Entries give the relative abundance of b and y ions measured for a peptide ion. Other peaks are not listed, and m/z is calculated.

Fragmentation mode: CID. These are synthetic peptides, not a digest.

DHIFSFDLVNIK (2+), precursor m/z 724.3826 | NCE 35
"1082.588","100"[y9] "366.177","53"[b3] "935.520","47"[y8] "1195.672","41"[y10] "253.093","38"[b2]
"848.488","30"[y7] "701.419","20"[y6] "666.869","17"[y11++] "586.392","16"[y5] "513.246","14"[b4]
"600.278","11"[b5] "862.373","11"[b7] "1074.526","11"[b9] "747.346","10"[b6] "374.240","9"[y3]
"975.457","6"[b8] "1188.568","6"[b10] "473.308","5"[y4] "1301.652","5"[b11] "260.197","3"[y2]
"594.788","2"[b10++] "651.330","2"[b11++] "488.232","1"[b8++]

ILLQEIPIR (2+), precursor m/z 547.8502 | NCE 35
"385.256","100"[y3] "868.525","97"[y7] "434.766","81"[y7++] "755.441","78"[y6] "627.382","58"[y5]
"710.445","55"[b6] "227.175","40"[b2] "498.340","35"[y4] "340.259","26"[b3] "597.361","24"[b5]
"468.318","19"[b4] "491.308","13"[y8++] "920.582","7"[b8] "175.119","3"[y1] "378.224","3"[y6++]
"288.203","2"[y2] "981.609","2"[y8] "807.497","1"[b7]

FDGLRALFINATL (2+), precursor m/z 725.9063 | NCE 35
"1033.583","100"[b9] "660.346","82"[b6] "773.430","57"[b7] "920.499","47"[b8] "1218.663","35"[b11]
"609.835","33"[b11++] "594.859","30"[y11++] "678.382","28"[y6] "1147.626","22"[b10] "418.230","18"[y4]
"652.372","18"[y12++] "531.314","17"[y5] "574.317","14"[b10++] "589.309","14"[b5] "233.150","12"[y2]
"566.348","7"[y10++] "1018.604","5"[y9] "304.187","4"[y3] "517.295","4"[b9++] "791.466","4"[y7]
"862.503","4"[y8] "1188.710","3"[y11] "509.806","2"[y9++] "1319.711","2"[b12] "387.219","1"[b7++]
"433.208","1"[b4] "1131.688","1"[y10]

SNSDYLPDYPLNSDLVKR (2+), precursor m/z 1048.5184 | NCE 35
"1416.748","100"[y12] "1204.668","49"[y10] "1041.605","28"[y9] "846.951","27"[y14++] "708.878","22"[y12++]
"1005.002","21"[y17++] "680.289","18"[b6] "717.425","13"[y6] "515.366","10"[y4] "892.368","10"[b8]
"947.981","10"[y16++] "1466.643","7"[b13] "602.838","6"[y10++] "765.420","6"[y13++] "1529.832","6"[y13]
"567.205","5"[b5] "831.468","5"[y7] "904.465","5"[y15++] "944.552","4"[y8] "1319.695","4"[y11]
"404.141","3"[b4] "777.341","3"[b7] "1581.670","3"[b14] "402.282","2"[y3] "630.393","2"[y5]
"1055.432","2"[b9] "1265.568","2"[b11] "1793.823","2"[b16] "1921.918","2"[b17] "303.214","1"[y2]
"521.306","1"[y9++] "961.463","1"[b17++]

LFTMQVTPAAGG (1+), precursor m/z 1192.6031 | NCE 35
"1060.550","100"[b10] "821.423","58"[b7] "1117.571","39"[b11] "989.512","15"[b9] "473.235","12"[y6]
"720.375","10"[b6] "700.362","7"[y8] "932.451","6"[y10] "572.304","5"[y7] "831.403","5"[y9]
"372.188","4"[y5] "621.307","3"[b5] "918.475","3"[b8] "1079.519","3"[y11]

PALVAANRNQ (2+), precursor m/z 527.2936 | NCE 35
"673.338","100"[y6] "602.300","63"[y5] "381.250","49"[b4] "772.406","44"[y7] "282.181","30"[b3]
"452.287","27"[b5] "885.490","24"[y8] "454.259","16"[b9++] "907.511","16"[b9] "793.468","15"[b8]
"169.097","14"[b2] "478.767","11"[y9++] "417.220","10"[y3] "261.119","5"[y2] "443.249","3"[y8++]
"956.527","3"[y9] "397.238","2"[b8++] "637.367","2"[b7] "337.172","1"[y6++] "386.707","1"[y7++]

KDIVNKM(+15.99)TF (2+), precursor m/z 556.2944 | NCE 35
"473.755","100"[b8++] "456.282","88"[b4] "983.487","88"[y8] "656.307","75"[y5] "698.420","75"[b6]
"755.376","50"[y6] "868.460","50"[y7] "244.129","44"[b2] "357.213","44"[b3] "267.134","38"[y2]
"542.264","38"[y4] "414.169","25"[y3] "845.455","25"[b7] "570.325","19"[b5] "166.086","12"[y1]
"423.231","12"[b7++] "492.247","12"[y8++] "946.503","6"[b8]